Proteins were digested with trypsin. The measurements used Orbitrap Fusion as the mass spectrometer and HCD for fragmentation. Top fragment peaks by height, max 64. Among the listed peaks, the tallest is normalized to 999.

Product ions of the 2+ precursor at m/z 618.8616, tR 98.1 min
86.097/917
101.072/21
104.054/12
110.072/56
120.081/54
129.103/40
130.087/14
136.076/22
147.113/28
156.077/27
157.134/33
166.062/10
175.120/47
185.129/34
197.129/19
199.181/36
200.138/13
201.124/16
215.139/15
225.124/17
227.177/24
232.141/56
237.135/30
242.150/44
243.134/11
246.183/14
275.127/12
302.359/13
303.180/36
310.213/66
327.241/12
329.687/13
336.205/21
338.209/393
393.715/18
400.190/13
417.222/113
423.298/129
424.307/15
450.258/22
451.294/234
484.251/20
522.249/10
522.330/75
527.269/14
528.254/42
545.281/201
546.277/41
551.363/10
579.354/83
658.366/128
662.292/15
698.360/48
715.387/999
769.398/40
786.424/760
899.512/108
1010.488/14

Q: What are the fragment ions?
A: 175.120 y1; 303.180 y2; 545.281 y4; 658.366 y5; 329.687 y5(2+); 786.424 y6; 393.715 y6(2+); 899.512 y7; 450.258 y7(2+); 225.124 b2; 338.209 b3; 451.294 b4; 579.354 b5; 527.269 y4-H2O; 528.254 y4-NH3; 769.398 y6-NH3; 197.129 a2; 310.213 a3; 423.298 a4; 199.181 int LL-CO; 227.177 int LL; 242.150 int LQ; 484.251 int QLNQ; 86.097 immonium L/I; 101.072 immonium Q

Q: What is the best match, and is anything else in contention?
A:
  (-17.03)-QLLLQLNQQR (0.90)
  (-17.03)-QLLLQLQNQR (0.10)
These differ by one swap of neighbours.